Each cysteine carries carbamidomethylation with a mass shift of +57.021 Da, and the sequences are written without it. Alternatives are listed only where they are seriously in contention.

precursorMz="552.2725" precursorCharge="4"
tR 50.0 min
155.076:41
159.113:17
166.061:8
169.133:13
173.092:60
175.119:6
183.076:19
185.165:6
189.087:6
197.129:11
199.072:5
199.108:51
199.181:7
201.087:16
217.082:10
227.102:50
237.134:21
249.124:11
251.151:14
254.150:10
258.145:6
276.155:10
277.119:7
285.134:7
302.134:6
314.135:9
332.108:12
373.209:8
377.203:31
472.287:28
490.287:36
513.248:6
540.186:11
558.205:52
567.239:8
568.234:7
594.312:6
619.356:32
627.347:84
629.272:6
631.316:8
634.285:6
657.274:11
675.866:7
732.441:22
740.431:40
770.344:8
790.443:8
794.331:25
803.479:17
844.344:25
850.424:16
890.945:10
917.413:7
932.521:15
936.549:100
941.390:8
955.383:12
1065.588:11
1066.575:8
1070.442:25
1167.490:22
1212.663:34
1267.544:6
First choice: EAPESEDVHFEPVIHLTEK, 99%
Mods: none | Theoretical neutral mass: 2205.0590 Da | Error: +0.9 ppm | Intensity explained: 46% | Protein: RanBD1 domain-containing protein (SMACR_01879, A0A8S8ZYP0) | Organism: Sordaria macrospora | Precursor neutral mass: 2205.061 Da | Peptide ends: one end was not made by the enzyme
Explained peaks: {"a2": 173.09, "b2-H2O": 183.08, "b2": 201.09, "y4-NH3++": 237.13, "y2-H2O": 258.15, "y2": 276.16, "internal-PES": 314.14, "internal-SED": 332.11, "y3": 377.20, "y4": 490.29, "internal-VHFE": 513.25, "internal-PESED": 558.21, "y5": 627.35, "internal-PESEDV": 657.27, "y6": 740.43, "y8": 936.55, "y9": 1065.59, "y10": 1212.66}

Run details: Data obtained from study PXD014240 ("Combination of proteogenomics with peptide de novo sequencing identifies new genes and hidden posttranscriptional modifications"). Sample from Sordaria macrospora. Experimental condition: strain: R19027 (wild type); genotype: wild type; genome: PRJNA391581; material: mycelium; time: 7 days; medium: BMM liquid medium; method: trypsin digestion, pH 8. The proteins were cleaved with trypsin.